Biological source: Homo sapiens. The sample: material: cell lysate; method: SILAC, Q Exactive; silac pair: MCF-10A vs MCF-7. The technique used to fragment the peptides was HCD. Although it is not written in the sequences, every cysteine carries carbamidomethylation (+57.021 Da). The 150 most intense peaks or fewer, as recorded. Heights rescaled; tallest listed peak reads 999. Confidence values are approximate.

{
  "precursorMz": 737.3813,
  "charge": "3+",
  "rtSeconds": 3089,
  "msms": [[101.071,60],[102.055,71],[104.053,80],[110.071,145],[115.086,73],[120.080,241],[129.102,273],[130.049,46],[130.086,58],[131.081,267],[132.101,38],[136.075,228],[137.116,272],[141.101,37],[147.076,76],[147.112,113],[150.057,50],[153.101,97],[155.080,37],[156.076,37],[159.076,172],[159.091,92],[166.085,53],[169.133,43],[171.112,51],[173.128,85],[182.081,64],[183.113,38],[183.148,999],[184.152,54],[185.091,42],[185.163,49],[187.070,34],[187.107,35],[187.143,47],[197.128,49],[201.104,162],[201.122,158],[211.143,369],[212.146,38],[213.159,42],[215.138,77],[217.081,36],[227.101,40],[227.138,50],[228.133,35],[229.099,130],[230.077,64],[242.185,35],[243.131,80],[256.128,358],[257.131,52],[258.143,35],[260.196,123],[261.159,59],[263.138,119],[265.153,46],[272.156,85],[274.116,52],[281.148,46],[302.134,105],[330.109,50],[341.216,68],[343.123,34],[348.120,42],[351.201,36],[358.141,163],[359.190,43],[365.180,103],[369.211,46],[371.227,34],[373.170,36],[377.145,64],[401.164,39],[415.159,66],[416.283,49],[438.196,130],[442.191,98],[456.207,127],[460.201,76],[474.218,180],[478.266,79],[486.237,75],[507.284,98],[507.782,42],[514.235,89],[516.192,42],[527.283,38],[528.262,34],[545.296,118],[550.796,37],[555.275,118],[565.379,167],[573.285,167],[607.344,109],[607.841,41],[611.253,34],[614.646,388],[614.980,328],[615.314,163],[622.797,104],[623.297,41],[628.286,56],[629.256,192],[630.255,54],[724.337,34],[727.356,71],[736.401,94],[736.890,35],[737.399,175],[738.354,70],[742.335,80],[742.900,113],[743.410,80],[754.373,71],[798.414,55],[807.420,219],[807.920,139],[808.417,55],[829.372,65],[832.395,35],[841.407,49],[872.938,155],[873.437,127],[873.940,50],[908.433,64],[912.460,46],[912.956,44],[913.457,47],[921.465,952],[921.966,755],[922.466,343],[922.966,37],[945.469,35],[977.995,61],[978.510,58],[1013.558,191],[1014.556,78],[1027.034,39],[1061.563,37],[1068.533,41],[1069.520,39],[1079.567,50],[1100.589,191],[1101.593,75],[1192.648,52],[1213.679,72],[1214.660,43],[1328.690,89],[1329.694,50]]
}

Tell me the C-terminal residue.
The residue is lysine (K).

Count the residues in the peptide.
It contains 21 residues.

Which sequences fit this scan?
SAPLPMEGVDISPKQDEGVLK (0.99)

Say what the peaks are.
147.112 → y1
260.196 → y2
416.283 → y4
1013.558 → y9
507.284 → y9++
1100.589 → y10
550.796 → y10++
1213.679 → y11
607.344 → y11++
1328.690 → y12
742.900 → y14++
807.420 → y15++
872.938 → y16++
921.465 → y17++
159.076 → b2
256.128 → b3
369.211 → b4
129.102 → y1-H2O
130.086 → y1-NH3
242.185 → y2-H2O
798.414 → y15-H2O++
912.460 → y17-H2O++
351.201 → b4-H2O
131.081 → a2
228.133 → a3
341.216 → a4
358.141 → internal PME
401.164 → internal EGVD
629.256 → internal PMEGVD
101.071 → Q immonium
102.055 → E immonium
104.053 → M immonium
257.131 → b3 isotope
507.782 → y9++ isotope
607.841 → y11++ isotope
630.255 → internal PMEGVD isotope
807.920 → y15++ isotope
808.417 → y15++ 2nd isotope
873.437 → y16++ isotope
873.940 → y16++ 2nd isotope
912.956 → y17-H2O++ isotope
913.457 → y17-H2O++ 2nd isotope
921.966 → y17++ isotope
922.466 → y17++ 2nd isotope
922.966 → y17++ 3rd isotope
1014.556 → y9 isotope
1101.593 → y10 isotope
1329.694 → y12 isotope

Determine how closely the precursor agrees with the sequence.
-3.6 ppm, based on a calculated m/z of 737.3840.

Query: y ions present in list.
y1, y2, y4, y9, y10, y11, y12, y14, y15, y16 and y17.

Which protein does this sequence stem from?
Peptidyl-prolyl cis-trans isomerase FKBP4 (FKBP4, Q02790), residues 15 to 35.